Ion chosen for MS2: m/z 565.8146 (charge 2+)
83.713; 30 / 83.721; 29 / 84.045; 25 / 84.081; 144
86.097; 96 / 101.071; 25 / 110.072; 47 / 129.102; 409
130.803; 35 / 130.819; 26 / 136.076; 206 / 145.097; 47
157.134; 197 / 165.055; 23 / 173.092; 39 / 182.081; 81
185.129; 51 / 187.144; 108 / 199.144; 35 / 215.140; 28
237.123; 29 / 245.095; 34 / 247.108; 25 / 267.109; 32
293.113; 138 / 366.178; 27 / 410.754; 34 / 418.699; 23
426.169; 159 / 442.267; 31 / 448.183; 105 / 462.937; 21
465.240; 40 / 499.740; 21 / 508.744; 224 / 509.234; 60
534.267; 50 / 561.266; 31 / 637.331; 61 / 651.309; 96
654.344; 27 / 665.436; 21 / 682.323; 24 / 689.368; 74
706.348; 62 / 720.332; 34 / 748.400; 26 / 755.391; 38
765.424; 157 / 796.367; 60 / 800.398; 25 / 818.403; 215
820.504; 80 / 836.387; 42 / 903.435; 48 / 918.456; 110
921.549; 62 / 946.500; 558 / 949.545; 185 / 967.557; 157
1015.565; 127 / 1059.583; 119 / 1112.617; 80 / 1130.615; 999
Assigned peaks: 182.081 is y1 | 448.183 is y3 | 561.266 is y4 | 689.368 is y5 | 818.403 is y6 | 946.500 is y7 | 1059.583 is y8 | 185.129 is b2 | 442.267 is b4 | 820.504 is b7 | 410.754 is b7 2+ | 949.545 is b8 | 293.113 is y2-H2O | 800.398 is y6-H2O | 465.240 is y7-NH3 2+ | 665.436 is b6-H2O | 157.134 is a2 | 921.549 is a8 | 1130.615 is precursor | 84.045 is Imm-E-H2O | 84.081 is Imm-K-NH3 | 86.097 is Imm-L/I | 110.072 is Imm-H | 136.076 is Imm-Y
Proposed peptide: ALKEKIHEY [99%]
Modified residues: none
Monoisotopic mass: 1129.6132 Da
Mass error: +1.3 ppm
Measured neutral mass: 1129.615 Da

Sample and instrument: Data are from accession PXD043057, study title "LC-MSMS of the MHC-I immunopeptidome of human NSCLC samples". Sample from Homo sapiens. Experimental condition: material: lung tumor tissue; clinical group: non-small cell lung carcinoma; extract: MHC class I immunoprecipitation (W6/32), eluted peptides. The workflow contained no protease digestion step. The peptides were measured on orbitrap.